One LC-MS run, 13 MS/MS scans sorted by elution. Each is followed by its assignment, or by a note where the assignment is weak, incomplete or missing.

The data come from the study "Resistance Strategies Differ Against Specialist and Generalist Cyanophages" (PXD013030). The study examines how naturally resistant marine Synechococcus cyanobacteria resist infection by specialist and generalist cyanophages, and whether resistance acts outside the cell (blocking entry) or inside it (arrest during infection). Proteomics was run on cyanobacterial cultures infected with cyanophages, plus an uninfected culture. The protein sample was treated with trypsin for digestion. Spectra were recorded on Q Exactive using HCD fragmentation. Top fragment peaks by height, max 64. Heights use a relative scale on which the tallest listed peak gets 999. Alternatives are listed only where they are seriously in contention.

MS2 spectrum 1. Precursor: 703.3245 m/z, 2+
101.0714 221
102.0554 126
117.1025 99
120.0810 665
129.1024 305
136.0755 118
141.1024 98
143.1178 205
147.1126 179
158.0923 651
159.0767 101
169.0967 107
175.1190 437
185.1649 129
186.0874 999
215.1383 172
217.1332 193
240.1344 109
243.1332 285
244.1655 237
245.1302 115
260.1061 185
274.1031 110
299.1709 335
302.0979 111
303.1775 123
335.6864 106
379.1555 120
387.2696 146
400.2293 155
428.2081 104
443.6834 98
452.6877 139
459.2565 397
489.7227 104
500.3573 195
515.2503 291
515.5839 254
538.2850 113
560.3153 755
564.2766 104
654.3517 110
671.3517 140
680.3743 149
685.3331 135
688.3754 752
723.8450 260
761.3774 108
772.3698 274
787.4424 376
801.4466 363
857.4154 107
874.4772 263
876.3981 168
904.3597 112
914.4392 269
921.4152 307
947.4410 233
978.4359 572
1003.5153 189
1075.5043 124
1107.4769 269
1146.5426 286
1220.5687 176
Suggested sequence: [Carbamidomethyl]-GALEGPSMM[Oxidation]PGGTK
Chance of being right: 20%
Competing matches: [Carbamidomethyl]-GALEGPSM[Oxidation]MPGGTK, 20%
These differ only in where the modification sits.
Peaks accounted for (first sequence): imm. E = 102.0554, y1-H2O = 129.1024, y1 = 147.1126, a2 = 158.0923, b2 = 186.0874, b3 = 299.1709, y5 = 459.2565, y10^2 = 489.7227, b6-H2O = 564.2766, y9-CH4SO = 857.4154, y10-CH4SO = 914.4392, y9 = 921.4152, y10 = 978.4359, y11 = 1107.4769, y12 = 1220.5687

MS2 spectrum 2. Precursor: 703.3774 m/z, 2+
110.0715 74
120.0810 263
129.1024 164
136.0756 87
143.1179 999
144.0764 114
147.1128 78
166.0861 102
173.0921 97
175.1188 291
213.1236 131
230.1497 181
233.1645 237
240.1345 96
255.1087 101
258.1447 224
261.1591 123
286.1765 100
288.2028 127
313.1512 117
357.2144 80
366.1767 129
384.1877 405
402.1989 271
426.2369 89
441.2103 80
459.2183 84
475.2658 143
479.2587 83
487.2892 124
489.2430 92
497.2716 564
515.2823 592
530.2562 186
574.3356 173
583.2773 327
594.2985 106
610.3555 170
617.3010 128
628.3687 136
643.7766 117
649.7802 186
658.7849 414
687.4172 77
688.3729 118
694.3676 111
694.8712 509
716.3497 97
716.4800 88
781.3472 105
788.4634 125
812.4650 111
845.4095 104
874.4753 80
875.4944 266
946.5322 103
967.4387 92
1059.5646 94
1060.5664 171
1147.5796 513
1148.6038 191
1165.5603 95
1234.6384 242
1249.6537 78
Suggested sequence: no confident match

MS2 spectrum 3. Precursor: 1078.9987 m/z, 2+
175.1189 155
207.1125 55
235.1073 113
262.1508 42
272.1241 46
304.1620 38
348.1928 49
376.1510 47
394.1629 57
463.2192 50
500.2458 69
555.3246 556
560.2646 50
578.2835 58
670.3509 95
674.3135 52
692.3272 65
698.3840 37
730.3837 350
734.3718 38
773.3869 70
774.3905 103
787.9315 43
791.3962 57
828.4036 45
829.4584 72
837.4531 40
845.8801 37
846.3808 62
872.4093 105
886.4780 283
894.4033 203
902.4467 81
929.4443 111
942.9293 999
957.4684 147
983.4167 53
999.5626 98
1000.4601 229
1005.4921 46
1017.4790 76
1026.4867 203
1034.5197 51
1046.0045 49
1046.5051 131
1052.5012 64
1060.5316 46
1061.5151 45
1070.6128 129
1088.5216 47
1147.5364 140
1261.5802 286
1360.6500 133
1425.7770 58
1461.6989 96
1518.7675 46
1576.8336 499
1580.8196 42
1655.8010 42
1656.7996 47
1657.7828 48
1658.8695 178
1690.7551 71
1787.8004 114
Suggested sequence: GDVPPPENFDADQPQTSWR at M+1
Chance of being right: 90%
Competing matches: none close
Monoisotopic mass: 2154.9607 Da | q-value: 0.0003
Peaks accounted for: y1 = 175.1189, b3 = 272.1241, b7-H2O = 674.3135, b7 = 692.3272, y6 = 774.3905, y14^2 = 845.8801, y14^2 M+1 = 846.3808, y15^2 = 894.4033, y7 = 902.4467, y16^2 = 942.9293, y8-NH3 = 1000.4601, y8 = 1017.4790, y9 = 1088.5216, y14 = 1690.7551, y15 = 1787.8004

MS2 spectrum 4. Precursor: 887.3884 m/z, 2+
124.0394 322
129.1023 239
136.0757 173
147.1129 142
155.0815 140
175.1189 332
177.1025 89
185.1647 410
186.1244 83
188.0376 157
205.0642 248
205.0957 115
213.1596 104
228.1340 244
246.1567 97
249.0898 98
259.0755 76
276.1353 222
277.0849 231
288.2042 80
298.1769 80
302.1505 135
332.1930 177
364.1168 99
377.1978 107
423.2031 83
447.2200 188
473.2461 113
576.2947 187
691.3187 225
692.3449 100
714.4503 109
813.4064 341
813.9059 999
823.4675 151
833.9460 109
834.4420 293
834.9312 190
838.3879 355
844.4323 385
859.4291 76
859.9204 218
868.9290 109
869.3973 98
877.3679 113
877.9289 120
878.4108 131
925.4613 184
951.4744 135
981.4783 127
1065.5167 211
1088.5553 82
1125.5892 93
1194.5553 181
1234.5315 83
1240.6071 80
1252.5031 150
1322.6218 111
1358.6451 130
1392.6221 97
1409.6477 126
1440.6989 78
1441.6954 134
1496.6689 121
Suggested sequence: M[Oxidation]ESSQENLFDQAMAR at M+1
Chance of being right: 99%
Competing matches: none close
Monoisotopic mass: 1771.7505 Da | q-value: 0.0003
Peaks accounted for: y1 = 175.1189, y2 = 246.1567, a2 = 249.0898, b2-H2O = 259.0755, b2 = 277.0849, b3 = 364.1168, y3 = 377.1978, y5 = 576.2947, y6 = 691.3187, y7 = 838.3879, y8 = 951.4744, y9 = 1065.5167, y10 = 1194.5553, y11 = 1322.6218, y12-NH3 = 1392.6221, y12 = 1409.6477, y13 = 1496.6689

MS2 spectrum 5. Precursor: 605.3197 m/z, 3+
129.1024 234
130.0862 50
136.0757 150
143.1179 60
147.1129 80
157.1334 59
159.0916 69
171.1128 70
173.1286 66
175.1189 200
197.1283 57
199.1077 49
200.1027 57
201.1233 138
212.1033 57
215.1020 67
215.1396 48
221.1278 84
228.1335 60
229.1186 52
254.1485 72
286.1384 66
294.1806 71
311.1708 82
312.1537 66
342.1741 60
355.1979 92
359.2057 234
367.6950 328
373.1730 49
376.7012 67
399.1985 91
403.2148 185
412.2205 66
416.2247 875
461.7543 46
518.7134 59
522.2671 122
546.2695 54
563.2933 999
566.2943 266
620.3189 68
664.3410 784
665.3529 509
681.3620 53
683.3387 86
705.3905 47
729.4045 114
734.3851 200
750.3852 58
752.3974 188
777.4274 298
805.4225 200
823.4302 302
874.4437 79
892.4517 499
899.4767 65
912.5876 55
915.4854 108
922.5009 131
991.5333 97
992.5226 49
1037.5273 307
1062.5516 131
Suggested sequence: [Carbamidomethyl]-VPTPNVSAVDLTFGPSR
Chance of being right: 60%
Competing matches: none close
Peaks accounted for: a1 = 129.1024, internal-AV-CO = 143.1179, internal-AV = 171.1128, y1 = 175.1189, internal-LT-H2O = 197.1283, internal-PT = 199.1077, y4-NH3^2 = 200.1027, internal-DL-CO = 201.1233, internal-PN = 212.1033, internal-VD = 215.1020, internal-LT = 215.1396, internal-DL = 229.1186, b2 = 254.1485, internal-AVD = 286.1384, internal-PNV = 311.1708, y3-NH3 = 342.1741, b3 = 355.1979, y3 = 359.2057, internal-SAVD = 373.1730, y4-NH3 = 399.1985, internal-TPNV = 412.2205, y4 = 416.2247, y5-NH3 = 546.2695, y5 = 563.2933, b5 = 566.2943, y6 = 664.3410, b6 = 665.3529, b7-H2O = 734.3851, b7 = 752.3974, y7 = 777.4274, b8-H2O = 805.4225, b8 = 823.4302, y8-H2O = 874.4437, y8 = 892.4517, b9 = 922.5009, y9 = 991.5333, b10 = 1037.5273, y10 = 1062.5516

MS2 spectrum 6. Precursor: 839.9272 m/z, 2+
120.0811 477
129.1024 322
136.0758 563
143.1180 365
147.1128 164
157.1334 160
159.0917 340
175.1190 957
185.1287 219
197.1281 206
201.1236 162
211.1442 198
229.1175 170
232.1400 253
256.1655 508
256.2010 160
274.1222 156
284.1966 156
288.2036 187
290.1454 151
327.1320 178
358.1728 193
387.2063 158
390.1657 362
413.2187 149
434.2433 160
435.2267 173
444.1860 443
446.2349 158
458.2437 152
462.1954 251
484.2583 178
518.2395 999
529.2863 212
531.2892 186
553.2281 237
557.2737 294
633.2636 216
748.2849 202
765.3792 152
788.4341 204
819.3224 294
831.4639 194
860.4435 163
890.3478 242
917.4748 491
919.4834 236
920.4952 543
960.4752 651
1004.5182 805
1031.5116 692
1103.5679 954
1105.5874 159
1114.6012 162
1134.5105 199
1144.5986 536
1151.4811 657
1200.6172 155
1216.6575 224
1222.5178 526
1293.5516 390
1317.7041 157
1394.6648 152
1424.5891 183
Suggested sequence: SSWTIVSGSDQLELR at M+1
Chance of being right: 99%
Competing matches: none close
Monoisotopic mass: 1676.8370 Da | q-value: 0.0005
Peaks accounted for: imm. W = 159.0917, y1 = 175.1190, y2 = 288.2036, b4-H2O = 444.1860, b4 = 462.1954, b5-H2O = 557.2737, y7 = 860.4435, y8 = 917.4748, y9 = 1004.5182, y10 = 1103.5679, y11 = 1216.6575, y12 = 1317.7041

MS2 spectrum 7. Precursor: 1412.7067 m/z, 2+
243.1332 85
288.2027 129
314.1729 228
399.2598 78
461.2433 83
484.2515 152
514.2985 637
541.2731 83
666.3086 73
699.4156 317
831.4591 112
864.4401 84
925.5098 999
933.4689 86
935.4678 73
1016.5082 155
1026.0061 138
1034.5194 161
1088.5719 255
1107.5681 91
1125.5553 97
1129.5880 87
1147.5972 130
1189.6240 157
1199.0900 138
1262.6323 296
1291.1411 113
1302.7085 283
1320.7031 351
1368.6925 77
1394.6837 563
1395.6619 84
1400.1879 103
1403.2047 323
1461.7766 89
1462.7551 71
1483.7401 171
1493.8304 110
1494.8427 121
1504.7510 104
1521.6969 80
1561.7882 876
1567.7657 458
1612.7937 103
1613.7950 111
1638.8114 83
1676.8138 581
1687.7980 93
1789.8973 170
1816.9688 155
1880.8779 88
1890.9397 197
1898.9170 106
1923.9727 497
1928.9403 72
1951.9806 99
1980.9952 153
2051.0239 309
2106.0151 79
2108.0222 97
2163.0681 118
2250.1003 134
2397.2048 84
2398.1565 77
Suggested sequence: IEAIFSGSQTLN[Deamidated]GSDLTYPEGKPELR at M+1
Chance of being right: 90%
Competing matches: none close
Monoisotopic mass: 2822.3974 Da
Peaks accounted for: b2 = 243.1332, y2 = 288.2027, b3 = 314.1729, internal-EAIF = 461.2433, y4 = 514.2985, y6 = 699.4156, y8 = 925.5098, b9 = 933.4689, b10-H2O = 1016.5082, b10 = 1034.5194, y9 = 1088.5719, y21^2 = 1125.5553, b11-H2O = 1129.5880, b11 = 1147.5972, y10 = 1189.6240, y22^2 = 1199.0900, b12 = 1262.6323, y24^2 = 1291.1411, y11 = 1302.7085, precursor-H2O^2 = 1403.2047, y13 = 1504.7510, b15 = 1521.6969, y14 = 1561.7882, y15 = 1676.8138, y16 = 1789.8973, b18-H2O = 1880.8779, y17 = 1890.9397, b18 = 1898.9170, y19 = 2106.0151, y20 = 2163.0681, y21 = 2250.1003

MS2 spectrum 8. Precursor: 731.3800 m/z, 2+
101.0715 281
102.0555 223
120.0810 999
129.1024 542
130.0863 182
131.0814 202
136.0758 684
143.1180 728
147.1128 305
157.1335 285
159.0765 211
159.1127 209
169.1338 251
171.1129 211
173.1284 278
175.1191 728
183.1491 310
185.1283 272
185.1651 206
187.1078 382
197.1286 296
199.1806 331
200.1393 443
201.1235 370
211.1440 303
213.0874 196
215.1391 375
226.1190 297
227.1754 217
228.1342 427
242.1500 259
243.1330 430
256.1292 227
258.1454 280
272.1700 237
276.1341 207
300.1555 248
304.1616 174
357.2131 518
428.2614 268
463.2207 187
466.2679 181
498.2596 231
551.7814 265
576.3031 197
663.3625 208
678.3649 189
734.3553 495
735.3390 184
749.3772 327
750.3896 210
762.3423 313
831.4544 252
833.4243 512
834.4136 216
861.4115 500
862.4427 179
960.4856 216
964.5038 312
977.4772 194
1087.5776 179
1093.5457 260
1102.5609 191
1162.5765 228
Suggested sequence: LEIQDIADDISTK at M+1
Chance of being right: 80%
Competing matches: none close
Peaks accounted for: imm. Q = 101.0715, imm. E = 102.0555, y1-H2O = 129.1024, y1-NH3 = 130.0863, y1 = 147.1128, a2 = 215.1391, b2 = 243.1330, b4-H2O = 466.2679, y7 = 749.3772, y8 = 862.4427, y9 = 977.4772

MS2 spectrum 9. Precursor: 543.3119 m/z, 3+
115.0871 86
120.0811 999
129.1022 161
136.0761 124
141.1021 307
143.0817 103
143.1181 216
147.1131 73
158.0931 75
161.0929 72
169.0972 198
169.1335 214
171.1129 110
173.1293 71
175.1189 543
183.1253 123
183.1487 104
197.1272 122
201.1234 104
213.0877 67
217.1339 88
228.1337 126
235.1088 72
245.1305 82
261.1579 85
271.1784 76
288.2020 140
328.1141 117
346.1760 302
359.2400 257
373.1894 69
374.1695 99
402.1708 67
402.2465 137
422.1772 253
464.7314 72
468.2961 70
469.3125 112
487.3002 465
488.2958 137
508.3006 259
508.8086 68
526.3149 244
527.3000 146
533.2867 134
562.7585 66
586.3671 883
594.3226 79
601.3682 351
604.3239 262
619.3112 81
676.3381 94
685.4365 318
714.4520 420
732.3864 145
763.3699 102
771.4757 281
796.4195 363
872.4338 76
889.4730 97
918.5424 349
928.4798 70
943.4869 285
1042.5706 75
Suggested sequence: [Carbamidomethyl]-KLGLPDDFVVQAIR
Chance of being right: 35%
Competing matches: K[Carbamidomethyl]LGLPDDFVVQAIR, 15%
These differ only in where the modification sits.
Peaks accounted for (first sequence): imm. F = 120.0811, b2-H2O^2 = 141.1021, internal-LG-CO = 143.1181, y1-NH3 = 158.0931, internal-LG = 171.1129, y1 = 175.1189, internal-PD = 213.0877, internal-VQ = 228.1337, y2-NH3 = 271.1784, y2 = 288.2020, internal-PDD = 328.1141, y3 = 359.2400, b4 = 469.3125, y4 = 487.3002, y5 = 586.3671, y6 = 685.4365, b7 = 796.4195, b8 = 943.4869

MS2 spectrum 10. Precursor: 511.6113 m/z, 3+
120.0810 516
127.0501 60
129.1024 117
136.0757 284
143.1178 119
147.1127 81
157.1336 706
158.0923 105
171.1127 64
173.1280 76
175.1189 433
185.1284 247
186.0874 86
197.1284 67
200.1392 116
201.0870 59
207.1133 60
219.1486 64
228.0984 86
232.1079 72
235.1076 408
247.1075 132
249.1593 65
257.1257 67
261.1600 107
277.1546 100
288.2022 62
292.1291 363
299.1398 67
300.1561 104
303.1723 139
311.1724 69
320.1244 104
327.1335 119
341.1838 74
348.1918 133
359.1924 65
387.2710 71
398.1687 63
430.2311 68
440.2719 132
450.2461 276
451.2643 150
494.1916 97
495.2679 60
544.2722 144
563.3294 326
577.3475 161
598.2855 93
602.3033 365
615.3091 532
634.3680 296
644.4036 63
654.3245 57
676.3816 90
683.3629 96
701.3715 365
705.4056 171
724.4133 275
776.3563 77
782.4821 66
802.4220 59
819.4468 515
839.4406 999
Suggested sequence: [Carbamidomethyl]-STLANAVNAALFQR
Chance of being right: 70%
Competing matches: none close
Peaks accounted for: imm. F = 120.0810, y1-NH3 = 158.0923, y1 = 175.1189, b2-H2O = 228.0984, internal-ANA = 257.1257, b3-H2O = 341.1838, b3 = 359.1924, b4 = 430.2311, y3 = 450.2461, b5 = 544.2722, y4 = 563.3294, b6-NH3 = 598.2855, b6 = 615.3091, y5 = 634.3680, y6 = 705.4056, y7-NH3 = 802.4220, y7 = 819.4468

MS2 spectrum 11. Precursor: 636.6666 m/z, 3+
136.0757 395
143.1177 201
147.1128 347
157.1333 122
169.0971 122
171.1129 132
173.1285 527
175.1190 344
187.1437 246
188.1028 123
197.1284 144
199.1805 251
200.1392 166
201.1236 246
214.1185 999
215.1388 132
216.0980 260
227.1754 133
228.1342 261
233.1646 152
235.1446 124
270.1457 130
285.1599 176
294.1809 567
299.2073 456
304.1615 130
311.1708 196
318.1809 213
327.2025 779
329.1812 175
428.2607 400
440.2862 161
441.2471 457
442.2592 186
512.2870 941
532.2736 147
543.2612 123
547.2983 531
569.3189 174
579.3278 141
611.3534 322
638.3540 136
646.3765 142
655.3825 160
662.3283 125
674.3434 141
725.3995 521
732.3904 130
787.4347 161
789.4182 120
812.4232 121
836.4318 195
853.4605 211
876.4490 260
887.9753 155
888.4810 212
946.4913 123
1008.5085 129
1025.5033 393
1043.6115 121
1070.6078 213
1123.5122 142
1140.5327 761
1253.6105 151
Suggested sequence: GGVIINTLN[Deamidated]GDQNVAFFK
Chance of being right: 99%
Competing matches: none close
Monoisotopic mass: 1906.9789 Da | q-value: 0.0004
Peaks accounted for: internal-VA-CO = 143.1177, y1 = 147.1128, internal-VA = 171.1129, internal-TL-CO = 187.1437, internal-NT-CO = 188.1028, internal-TL-H2O = 197.1284, internal-II-CO = 199.1805, internal-IN-CO = 200.1392, b3 = 214.1185, internal-TL = 215.1388, internal-NT = 216.0980, internal-II = 227.1754, internal-IN = 228.1342, y2 = 294.1809, a4 = 299.2073, internal-INT-H2O = 311.1708, internal-VAF = 318.1809, b4 = 327.2025, internal-INT = 329.1812, b5 = 440.2862, y3 = 441.2471, y4 = 512.2870, y5 = 611.3534, b7-NH3 = 638.3540, b7 = 655.3825, y6 = 725.3995, y7-NH3 = 836.4318, y7 = 853.4605, y9 = 1025.5033, y10-NH3 = 1123.5122, y10 = 1140.5327, y11 = 1253.6105

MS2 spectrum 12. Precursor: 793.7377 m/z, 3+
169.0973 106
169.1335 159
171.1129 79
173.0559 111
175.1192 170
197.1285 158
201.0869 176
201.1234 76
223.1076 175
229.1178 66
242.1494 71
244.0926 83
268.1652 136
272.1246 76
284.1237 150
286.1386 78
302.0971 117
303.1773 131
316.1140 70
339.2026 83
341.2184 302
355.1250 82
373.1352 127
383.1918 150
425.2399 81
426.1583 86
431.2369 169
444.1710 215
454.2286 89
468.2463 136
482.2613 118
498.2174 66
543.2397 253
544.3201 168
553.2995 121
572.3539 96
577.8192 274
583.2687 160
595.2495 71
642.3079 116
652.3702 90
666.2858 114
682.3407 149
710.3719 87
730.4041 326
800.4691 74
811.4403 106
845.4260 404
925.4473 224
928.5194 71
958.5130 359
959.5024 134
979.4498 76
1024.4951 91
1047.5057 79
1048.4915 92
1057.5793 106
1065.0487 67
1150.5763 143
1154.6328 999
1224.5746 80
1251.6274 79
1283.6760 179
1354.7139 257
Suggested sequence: GDEAAVVDPAVAEPVIDWLQQR at M+1
Chance of being right: 99%
Competing matches: none close
Monoisotopic mass: 2377.1914 Da | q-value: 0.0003
Peaks accounted for: internal-PA = 169.0973, internal-PV-CO = 169.1335, internal-AV = 171.1129, b2 = 173.0559, y1 = 175.1192, internal-PV = 197.1285, internal-EA = 201.0869, internal-ID-CO = 201.1234, internal-ID = 229.1178, internal-LQ = 242.1494, internal-PAV = 268.1652, internal-EAA = 272.1246, internal-DPA = 284.1237, b3 = 302.0971, y2 = 303.1773, internal-DEA = 316.1140, internal-PAVA = 339.2026, internal-AAVV = 341.2184, b4-H2O = 355.1250, b4 = 373.1352, internal-VDPA = 383.1918, internal-PVID = 425.2399, b5-H2O = 426.1583, y3 = 431.2369, b5 = 444.1710, internal-PAVAE = 468.2463, b6 = 543.2397, y4 = 544.3201, y9^2 = 577.8192, b7 = 642.3079, y5 = 730.4041, y14^2 = 811.4403, y6 = 845.4260, y7 = 958.5130, y17-NH3^2 = 959.5024, b11 = 1024.4951, y8 = 1057.5793, y9 = 1154.6328, b13 = 1224.5746, y10 = 1283.6760, y11 = 1354.7139

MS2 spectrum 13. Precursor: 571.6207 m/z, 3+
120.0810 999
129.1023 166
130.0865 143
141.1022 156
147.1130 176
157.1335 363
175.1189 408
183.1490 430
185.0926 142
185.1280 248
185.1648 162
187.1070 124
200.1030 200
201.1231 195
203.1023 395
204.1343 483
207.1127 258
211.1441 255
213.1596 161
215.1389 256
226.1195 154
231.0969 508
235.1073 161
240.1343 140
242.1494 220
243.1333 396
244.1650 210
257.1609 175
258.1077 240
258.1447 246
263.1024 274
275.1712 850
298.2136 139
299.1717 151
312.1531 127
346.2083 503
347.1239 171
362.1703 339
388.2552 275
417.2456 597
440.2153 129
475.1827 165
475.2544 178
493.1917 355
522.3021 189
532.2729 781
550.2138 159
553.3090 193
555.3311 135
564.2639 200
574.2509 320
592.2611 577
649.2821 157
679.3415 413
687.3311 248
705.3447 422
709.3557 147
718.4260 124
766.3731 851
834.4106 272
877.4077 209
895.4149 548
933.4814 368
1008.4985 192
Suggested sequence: no reliable match